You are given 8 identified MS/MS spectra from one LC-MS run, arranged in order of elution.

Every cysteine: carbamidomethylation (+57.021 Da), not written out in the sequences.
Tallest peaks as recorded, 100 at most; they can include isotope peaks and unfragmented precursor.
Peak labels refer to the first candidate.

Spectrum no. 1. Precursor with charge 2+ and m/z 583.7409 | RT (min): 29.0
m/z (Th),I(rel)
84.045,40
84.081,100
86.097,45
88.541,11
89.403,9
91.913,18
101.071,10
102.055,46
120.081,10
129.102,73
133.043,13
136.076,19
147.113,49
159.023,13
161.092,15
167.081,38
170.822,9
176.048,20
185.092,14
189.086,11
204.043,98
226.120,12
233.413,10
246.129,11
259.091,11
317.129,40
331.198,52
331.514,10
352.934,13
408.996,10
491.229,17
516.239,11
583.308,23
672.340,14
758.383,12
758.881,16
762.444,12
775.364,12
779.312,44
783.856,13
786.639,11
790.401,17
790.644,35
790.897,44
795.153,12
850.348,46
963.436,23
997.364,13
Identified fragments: y1 147.113 | y3 331.198 | y4 491.229 | y6 779.312 | y7 850.348 | y8 963.436 | b1 204.043 | b2 317.129 | y1-H2O 129.102 | a1 176.048 | Q-NH3 immonium 84.045 | K-NH3 immonium 84.081 | L/I immonium 86.097 | Q immonium 101.071 | C(cam) immonium 133.043
Likeliest peptide: (+43.01)-CIACQCPSK
Est. probability: 0.99
Competing matches: none in contention

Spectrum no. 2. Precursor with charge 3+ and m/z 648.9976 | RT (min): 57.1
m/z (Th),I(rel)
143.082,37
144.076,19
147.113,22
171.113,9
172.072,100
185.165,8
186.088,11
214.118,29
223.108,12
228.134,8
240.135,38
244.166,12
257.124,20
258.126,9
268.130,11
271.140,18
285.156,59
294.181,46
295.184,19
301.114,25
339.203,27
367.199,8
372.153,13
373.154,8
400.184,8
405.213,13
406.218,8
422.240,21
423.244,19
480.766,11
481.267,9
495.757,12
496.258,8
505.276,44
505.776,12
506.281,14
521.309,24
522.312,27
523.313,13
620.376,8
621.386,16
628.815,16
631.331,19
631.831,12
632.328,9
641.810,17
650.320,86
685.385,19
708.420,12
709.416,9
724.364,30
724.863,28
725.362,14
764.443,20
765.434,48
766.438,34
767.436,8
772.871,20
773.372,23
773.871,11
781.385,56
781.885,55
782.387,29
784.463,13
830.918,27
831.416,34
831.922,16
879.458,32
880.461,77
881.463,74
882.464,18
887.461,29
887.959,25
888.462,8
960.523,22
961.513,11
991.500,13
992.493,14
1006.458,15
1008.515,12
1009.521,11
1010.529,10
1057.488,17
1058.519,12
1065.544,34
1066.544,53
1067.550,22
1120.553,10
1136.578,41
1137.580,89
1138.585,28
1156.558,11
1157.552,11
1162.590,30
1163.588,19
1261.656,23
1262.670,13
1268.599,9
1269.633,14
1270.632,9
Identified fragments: y1 147.113 | y2 294.181 | y4 505.276 | y8 960.523 | y8++ 480.766 | y10 1162.590 | y11 1261.656 | y11++ 631.331 | y13++ 724.364 | y14++ 781.385 | y15++ 830.918 | y16++ 887.461 | b1 172.072 | b2 285.156 | y9-NH3 1058.519 | y14-NH3++ 772.871 | b2-NH3 268.130 | b3-NH3 367.199 | a1 144.076 | internal-VNG 271.140 | internal-NGE 301.114 | internal-VNGE 400.184 | y2 13C 295.184 | y8++ 13C 481.267 | y4 13C 506.281 | y11++ 13C 631.831 | y11++ 13C2 632.328 | y13++ 13C 724.863 | y13++ 13C2 725.362 | y14-NH3++ 13C 773.372 | y14-NH3++ 13C2 773.871 | y14++ 13C 781.885 | y14++ 13C2 782.387 | y15++ 13C 831.416 | y15++ 13C2 831.922 | y16++ 13C 887.959 | y16++ 13C2 888.462 | y10 13C 1163.588 | y11 13C 1262.670
Likeliest peptide: (+43.01)-QLVNGEVSDERVAPNFK
Est. probability: 0.99
Competing matches: none in contention

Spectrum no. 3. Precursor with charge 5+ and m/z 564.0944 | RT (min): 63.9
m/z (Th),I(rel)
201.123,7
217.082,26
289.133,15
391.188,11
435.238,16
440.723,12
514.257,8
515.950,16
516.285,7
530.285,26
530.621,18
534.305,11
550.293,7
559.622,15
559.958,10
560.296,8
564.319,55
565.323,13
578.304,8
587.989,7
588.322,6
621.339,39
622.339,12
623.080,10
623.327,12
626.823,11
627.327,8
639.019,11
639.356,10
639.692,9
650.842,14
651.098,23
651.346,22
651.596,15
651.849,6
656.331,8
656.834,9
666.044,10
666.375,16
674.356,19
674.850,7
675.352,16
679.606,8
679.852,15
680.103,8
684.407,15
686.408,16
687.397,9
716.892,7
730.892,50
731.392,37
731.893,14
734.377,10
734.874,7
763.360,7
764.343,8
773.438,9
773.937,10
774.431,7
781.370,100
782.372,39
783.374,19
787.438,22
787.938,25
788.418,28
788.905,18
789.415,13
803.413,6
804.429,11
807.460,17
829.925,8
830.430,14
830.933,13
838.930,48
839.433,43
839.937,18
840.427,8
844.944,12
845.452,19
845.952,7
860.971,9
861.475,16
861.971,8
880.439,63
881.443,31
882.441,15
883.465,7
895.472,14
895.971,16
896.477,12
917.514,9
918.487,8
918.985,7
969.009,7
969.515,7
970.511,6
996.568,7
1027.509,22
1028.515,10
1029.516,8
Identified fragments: y3 435.238 | y4 534.305 | y5 621.339 | y6 781.370 | y6++ 391.188 | y7 880.439 | y7++ 440.723 | y8 1027.509 | y8++ 514.257 | y11++ 656.331 | y13++ 734.377 | b2 217.082 | b15++ 838.930 | b15+++ 559.622 | b16++ 895.472 | b17++ 969.009 | y6-H2O 763.360 | y6-NH3 764.343 | b15-H2O++ 829.925 | b15+++ 13C 559.958 | b15+++ 13C2 560.296 | y5 13C 622.339 | y11++ 13C 656.834 | y13++ 13C 734.874 | y6 13C 782.372 | y6 13C2 783.374 | b15-H2O++ 13C 830.430 | b15-H2O++ 13C2 830.933 | b15++ 13C 839.433 | b15++ 13C2 839.937 | y7 13C 881.443 | y7 13C2 882.441 | b16++ 13C 895.971 | b16++ 13C2 896.477 | b17++ 13C 969.515 | y8 13C 1028.515 | y8 13C2 1029.516
Likeliest peptide: TDLSEHRFLLHGVGNIFVCSVCKK
Est. probability: 0.99
Competing matches: none in contention

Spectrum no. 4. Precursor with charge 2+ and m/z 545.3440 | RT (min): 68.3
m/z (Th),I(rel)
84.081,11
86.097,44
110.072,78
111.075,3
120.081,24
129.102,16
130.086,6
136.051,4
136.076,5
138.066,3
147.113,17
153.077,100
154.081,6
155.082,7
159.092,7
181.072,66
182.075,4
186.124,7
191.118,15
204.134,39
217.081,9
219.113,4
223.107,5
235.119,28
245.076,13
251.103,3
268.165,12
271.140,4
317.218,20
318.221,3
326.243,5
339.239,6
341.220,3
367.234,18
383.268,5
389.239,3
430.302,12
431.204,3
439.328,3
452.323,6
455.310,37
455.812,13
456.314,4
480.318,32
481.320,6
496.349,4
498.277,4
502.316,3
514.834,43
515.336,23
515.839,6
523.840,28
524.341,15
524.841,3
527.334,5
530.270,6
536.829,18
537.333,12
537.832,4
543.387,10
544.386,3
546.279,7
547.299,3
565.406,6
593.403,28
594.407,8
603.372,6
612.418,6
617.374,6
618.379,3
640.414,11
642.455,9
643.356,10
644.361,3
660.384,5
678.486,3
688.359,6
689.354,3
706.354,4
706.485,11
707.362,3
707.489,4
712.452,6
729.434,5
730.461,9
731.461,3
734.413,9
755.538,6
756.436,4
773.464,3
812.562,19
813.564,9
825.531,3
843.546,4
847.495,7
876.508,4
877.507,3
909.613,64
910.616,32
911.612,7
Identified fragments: y1 147.113 | y2 204.134 | y3 317.218 | y4 430.302 | y5 543.387 | y6 642.455 | y7 755.538 | y8 812.562 | y9 909.613 | y9++ 455.310 | b1 181.072 | b5 547.299 | b6 660.384 | b7 773.464 | y1-H2O 129.102 | y1-NH3 130.086 | y2-H2O 186.124 | a1 153.077 | parent-NH3++ 536.829 | internal-PG 155.082 | internal-PGL 268.165 | internal-LVL 326.243 | internal-PGLV 367.234 | internal-GLVL 383.268 | internal-LVLI 439.328 | internal-PGLVL 480.318 | internal-PGLVLI 593.403 | K-NH3 immonium 84.081 | L/I immonium 86.097 | H immonium 110.072 | H immonium 13C 111.075 | a1 13C 154.081 | b1 13C 182.075 | y3 13C 318.221 | y9++ 13C 455.812 | y9++ 13C2 456.314 | internal-PGLVL 13C 481.320 | parent-NH3++ 13C 537.333 | parent-NH3++ 13C2 537.832 | y5 13C 544.386 | internal-PGLVLI 13C 594.407 | y8 13C 813.564 | y9 13C 910.616 | y9 13C2 911.612
Likeliest peptide: (+43.01)-HPGLVLILGK
Est. probability: 0.99
Competing matches: none in contention

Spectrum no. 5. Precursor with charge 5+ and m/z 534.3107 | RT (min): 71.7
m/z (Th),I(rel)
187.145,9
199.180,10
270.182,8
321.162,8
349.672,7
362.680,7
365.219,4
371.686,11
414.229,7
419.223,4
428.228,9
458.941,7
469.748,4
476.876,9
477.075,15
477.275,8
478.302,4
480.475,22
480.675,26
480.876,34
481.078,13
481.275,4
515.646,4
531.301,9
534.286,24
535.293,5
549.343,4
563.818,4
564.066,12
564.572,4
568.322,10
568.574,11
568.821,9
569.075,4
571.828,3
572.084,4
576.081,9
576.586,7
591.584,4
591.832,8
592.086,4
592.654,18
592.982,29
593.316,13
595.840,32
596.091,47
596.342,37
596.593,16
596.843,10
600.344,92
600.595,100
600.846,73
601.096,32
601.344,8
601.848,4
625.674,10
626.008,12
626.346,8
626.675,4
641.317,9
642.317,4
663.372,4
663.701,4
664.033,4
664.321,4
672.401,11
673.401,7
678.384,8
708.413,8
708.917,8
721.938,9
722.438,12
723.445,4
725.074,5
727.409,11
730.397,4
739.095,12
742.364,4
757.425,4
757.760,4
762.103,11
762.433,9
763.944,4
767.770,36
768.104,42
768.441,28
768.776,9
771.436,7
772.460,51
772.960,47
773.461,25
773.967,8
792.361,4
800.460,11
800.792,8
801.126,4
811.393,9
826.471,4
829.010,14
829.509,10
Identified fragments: y11++ 672.401 | y12++ 721.938 | y13++ 772.460 | y14++ 829.010 | y19+++ 767.770 | y20^5 480.475 | b2 270.182 | y13-NH3++ 763.944 | y20^5 13C 480.675 | y20^5 13C2 480.876 | y20^5 13C3 481.078 | y12++ 13C 722.438 | y19+++ 13C 768.104 | y19+++ 13C2 768.441 | y19+++ 13C3 768.776 | y13++ 13C 772.960 | y13++ 13C2 773.461 | y13++ 13C3 773.967 | y14++ 13C 829.509
Likeliest peptide: (+43.01)-LLPSYRHTITVSCLRAIRVLQK
Est. probability: 0.90
Competing matches: none in contention

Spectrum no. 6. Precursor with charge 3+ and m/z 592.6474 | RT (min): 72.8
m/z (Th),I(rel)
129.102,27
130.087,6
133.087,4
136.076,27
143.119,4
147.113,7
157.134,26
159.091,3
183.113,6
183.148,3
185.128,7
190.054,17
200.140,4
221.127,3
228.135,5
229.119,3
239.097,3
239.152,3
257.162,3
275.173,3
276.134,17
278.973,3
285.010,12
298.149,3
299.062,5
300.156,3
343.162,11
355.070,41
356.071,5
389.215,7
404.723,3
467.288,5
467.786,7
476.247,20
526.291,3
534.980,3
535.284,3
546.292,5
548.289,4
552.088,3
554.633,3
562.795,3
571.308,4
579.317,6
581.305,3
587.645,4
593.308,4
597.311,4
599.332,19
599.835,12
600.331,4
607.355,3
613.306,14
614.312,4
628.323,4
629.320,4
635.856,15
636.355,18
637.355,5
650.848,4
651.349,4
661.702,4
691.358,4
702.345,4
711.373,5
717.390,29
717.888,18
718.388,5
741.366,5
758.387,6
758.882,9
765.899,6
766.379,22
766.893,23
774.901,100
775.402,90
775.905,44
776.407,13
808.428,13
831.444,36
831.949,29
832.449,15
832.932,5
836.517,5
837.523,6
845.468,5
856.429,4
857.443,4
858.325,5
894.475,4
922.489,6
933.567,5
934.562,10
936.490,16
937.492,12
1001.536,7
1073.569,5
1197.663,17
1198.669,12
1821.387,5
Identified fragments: y1 147.113 | y2 275.173 | y3 389.215 | y4 476.247 | y5 613.306 | y6 741.366 | y9++ 579.317 | y10++ 635.856 | y11++ 717.390 | y12++ 774.901 | y13++ 831.444 | y13+++ 554.633 | b2 228.135 | b3 343.162 | b7 922.489 | b10++ 650.848 | y1-H2O 129.102 | y1-NH3 130.087 | y2-H2O 257.162 | y5-H2O++ 298.149 | y12-H2O++ 765.899 | y12-NH3++ 766.379 | b6-NH3 758.387 | a2 200.140 | internal-ID 229.119 | Y immonium 136.076 | y5 13C 614.312 | y10++ 13C 636.355 | b10++ 13C 651.349 | y11++ 13C 717.888 | y11++ 13C2 718.388 | y12++ 13C 775.402 | y12++ 13C2 775.905 | y12++ 13C3 776.407 | y13++ 13C 831.949 | y13++ 13C2 832.449
Likeliest peptide: (+43.01)-AIDYIRFLQHSNQK
Est. probability: 0.99
Competing matches: none in contention

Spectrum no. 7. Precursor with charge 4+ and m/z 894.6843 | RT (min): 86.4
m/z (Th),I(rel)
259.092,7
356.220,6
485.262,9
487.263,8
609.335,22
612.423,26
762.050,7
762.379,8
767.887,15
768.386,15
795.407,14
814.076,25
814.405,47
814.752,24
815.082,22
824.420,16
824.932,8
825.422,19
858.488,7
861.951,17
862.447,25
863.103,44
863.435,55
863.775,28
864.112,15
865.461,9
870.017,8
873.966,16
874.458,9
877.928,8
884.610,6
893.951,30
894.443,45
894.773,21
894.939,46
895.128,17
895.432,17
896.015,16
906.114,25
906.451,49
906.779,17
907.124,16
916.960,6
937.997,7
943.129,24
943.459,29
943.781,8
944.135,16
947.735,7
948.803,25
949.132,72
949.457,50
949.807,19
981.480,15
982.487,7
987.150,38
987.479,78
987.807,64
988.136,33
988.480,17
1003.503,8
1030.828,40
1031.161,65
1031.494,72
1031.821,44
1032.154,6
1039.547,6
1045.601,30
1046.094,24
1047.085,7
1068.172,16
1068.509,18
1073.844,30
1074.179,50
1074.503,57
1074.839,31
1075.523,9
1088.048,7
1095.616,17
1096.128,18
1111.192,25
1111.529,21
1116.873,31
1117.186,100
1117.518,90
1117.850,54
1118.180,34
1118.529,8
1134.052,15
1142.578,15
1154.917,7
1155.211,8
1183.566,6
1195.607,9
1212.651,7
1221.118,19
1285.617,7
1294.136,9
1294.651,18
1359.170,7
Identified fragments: y5 609.335 | y14++ 877.928 | y19++ 1142.578 | y19+++ 762.050 | y21+++ 814.076 | y22++ 1294.136 | y22+++ 863.103 | y23+++ 906.114 | y24+++ 948.803 | y25+++ 987.150 | y26+++ 1030.828 | y27+++ 1073.844 | y28+++ 1116.873 | b3 356.220 | b4 485.262 | y19-NH3++ 1134.052 | y22-NH3++ 1285.617 | y19+++ 13C 762.379 | y21+++ 13C 814.405 | y22+++ 13C 863.435 | y22+++ 13C2 863.775 | y22+++ 13C3 864.112 | y23+++ 13C 906.451 | y23+++ 13C2 906.779 | y24+++ 13C 949.132 | y25+++ 13C 987.479 | y25+++ 13C2 987.807 | y25+++ 13C3 988.136 | y26+++ 13C 1031.161 | y26+++ 13C2 1031.494 | y26+++ 13C3 1031.821 | y27+++ 13C 1074.179
Likeliest peptide: LLEEMDQEFGVSTLVEEEFGQRRQDLYSAR with an M+1 precursor
Est. probability: 0.85
Competing matches: anything else (0.15)

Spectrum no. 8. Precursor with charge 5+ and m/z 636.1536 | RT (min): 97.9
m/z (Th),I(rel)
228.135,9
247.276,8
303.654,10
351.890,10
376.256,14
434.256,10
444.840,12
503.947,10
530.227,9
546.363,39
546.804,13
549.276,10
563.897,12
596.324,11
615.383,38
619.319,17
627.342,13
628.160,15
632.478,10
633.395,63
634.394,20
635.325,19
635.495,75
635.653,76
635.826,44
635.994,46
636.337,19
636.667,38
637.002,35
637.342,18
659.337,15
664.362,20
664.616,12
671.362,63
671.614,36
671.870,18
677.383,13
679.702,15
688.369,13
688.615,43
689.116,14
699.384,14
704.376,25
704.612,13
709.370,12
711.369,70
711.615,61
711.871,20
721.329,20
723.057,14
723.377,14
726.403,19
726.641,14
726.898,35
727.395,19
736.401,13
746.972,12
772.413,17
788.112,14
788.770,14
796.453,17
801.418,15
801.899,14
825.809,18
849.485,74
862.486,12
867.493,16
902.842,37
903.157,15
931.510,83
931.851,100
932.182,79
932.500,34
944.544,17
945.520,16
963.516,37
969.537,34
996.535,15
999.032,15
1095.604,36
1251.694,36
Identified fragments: y3 376.256 | y5 546.363 | y6 633.395 | y7 796.453 | y8 867.493 | y8++ 434.256 | y9 996.535 | y10 1095.604 | y12 1251.694 | y25+++ 931.510 | y6-H2O 615.383 | y8-H2O 849.485 | b12-NH3++ 627.342 | y6 13C 634.394 | y25+++ 13C 931.851 | y25+++ 13C2 932.182
Likeliest peptide: LAAQSCALSLVRQLYHLGVVEAYSGLTKK with an M+1 precursor
Est. probability: 0.85
Competing matches: anything else (0.15)

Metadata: The sample is from Homo sapiens. Recorded for this sample: strain: U2OS; treatment: hydroxyurea; time: 2 h; extract: His10-SUMO-2 conjugate purification (denaturing). The digest was prepared with trypsin. Precursors were fragmented using HCD.